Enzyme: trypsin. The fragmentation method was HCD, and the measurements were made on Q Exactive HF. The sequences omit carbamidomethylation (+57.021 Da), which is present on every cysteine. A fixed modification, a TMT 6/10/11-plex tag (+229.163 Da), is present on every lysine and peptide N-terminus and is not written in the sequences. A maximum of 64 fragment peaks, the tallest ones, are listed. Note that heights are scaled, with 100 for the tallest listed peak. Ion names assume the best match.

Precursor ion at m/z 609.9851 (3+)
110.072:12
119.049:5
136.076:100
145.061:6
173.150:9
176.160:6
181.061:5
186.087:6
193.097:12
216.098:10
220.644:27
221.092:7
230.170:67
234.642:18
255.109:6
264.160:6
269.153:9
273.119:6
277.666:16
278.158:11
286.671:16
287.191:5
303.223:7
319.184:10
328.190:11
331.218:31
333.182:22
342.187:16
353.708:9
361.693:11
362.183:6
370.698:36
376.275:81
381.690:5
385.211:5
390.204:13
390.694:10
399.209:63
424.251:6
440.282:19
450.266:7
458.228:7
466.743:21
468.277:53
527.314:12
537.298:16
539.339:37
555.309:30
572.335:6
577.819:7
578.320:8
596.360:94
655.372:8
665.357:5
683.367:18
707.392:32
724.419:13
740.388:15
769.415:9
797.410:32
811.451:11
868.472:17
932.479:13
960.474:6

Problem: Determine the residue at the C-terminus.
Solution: Residue: lysine (K).

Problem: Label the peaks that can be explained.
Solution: 376.275: y(1) | 539.339: y(2) | 596.360: y(3) | 724.419: y(4) | 811.451: y(5) | 868.472: y(6) | 331.218: b(1) | 468.277: b(2) | 234.642: b(2)^2+ | 555.309: b(3) | 278.158: b(3)^2+ | 683.367: b(4) | 342.187: b(4)^2+ | 740.388: b(5) | 370.698: b(5)^2+ | 797.410: b(6) | 399.209: b(6)^2+ | 960.474: b(7) | 707.392: y(4)-NH3 | 450.266: b(2)-H2O | 537.298: b(3)-H2O | 269.153: b(3)-H2O^2+ | 665.357: b(4)-H2O | 333.182: b(4)-H2O^2+ | 361.693: b(5)-H2O^2+ | 362.183: b(5)-NH3^2+ | 390.204: b(6)-H2O^2+ | 390.694: b(6)-NH3^2+ | 303.223: a(1) | 440.282: a(2) | 527.314: a(3) | 655.372: a(4) | 769.415: a(6) | 932.479: a(7) | 145.061: internal-GS | 186.087: internal-QG | 193.097: internal-GY-CO | 216.098: internal-SQ | 221.092: internal-GY | 255.109: internal-SQG-H2O | 273.119: internal-SQG | 110.072: imm H | 136.076: imm Y | 230.170: intact tag

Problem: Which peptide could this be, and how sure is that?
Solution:
1. THSQGGYGSQGYK (99%)

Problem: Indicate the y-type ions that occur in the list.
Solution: y1, y2, y3, y4, y5 and y6.

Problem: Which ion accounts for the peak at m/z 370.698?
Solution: m/z 370.698 is labelled b(5)^2+, which refers to the first 5 residues (THSQG), charge 2+.

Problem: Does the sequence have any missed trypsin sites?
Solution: None were missed.